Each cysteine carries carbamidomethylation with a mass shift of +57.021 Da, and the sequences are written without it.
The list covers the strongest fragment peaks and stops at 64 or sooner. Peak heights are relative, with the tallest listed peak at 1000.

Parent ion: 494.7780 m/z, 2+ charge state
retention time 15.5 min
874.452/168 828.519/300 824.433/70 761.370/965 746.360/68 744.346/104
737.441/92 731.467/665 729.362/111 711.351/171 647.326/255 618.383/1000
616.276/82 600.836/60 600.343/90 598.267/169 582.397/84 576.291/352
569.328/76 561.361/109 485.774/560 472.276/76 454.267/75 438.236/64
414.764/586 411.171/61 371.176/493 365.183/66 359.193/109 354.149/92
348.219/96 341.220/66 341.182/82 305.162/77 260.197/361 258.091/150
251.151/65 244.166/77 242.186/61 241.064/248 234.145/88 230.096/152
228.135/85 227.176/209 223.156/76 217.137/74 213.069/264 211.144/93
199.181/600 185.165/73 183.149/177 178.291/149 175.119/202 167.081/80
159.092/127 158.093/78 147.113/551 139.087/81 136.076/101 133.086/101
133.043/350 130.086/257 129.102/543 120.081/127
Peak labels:
147.113: y1
260.197: y2
561.361: y5
618.383: y6
731.467: y7
828.519: y8
414.764: y8 2+
258.091: b2
371.176: b3
616.276: b6
729.362: b7
129.102: y1-H2O
130.086: y1-NH3
242.186: y2-H2O
598.267: b6-H2O
711.351: b7-H2O
824.433: b8-H2O
133.043: a1
230.096: a2
485.774: precursor-H2O 2+
183.149: int PL-CO
199.181: int IL-CO
211.144: int PL
227.176: int IL
359.193: int LGST
569.328: int PLGSTI
Suggested sequence: CPLGSTILK
Confidence in the match: 99%
Mods: only the fixed ones
Calculated monoisotopic mass: 987.5423 Da
Precursor error: -0.9 ppm
Matched intensity: 61%
Organism: Mus musculus
Precursor neutral mass: 987.541 Da

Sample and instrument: Species sampled: Mus musculus. Recorded for this sample: material: chromatoid body from testis; genotype: control (Smg6 floxed, Ngn3-Cre negative); extract: DDX4 immunoprecipitation (chromatoid body isolation). The peptides result from digestion with trypsin. Measured on LTQ Orbitrap Elite (HCD).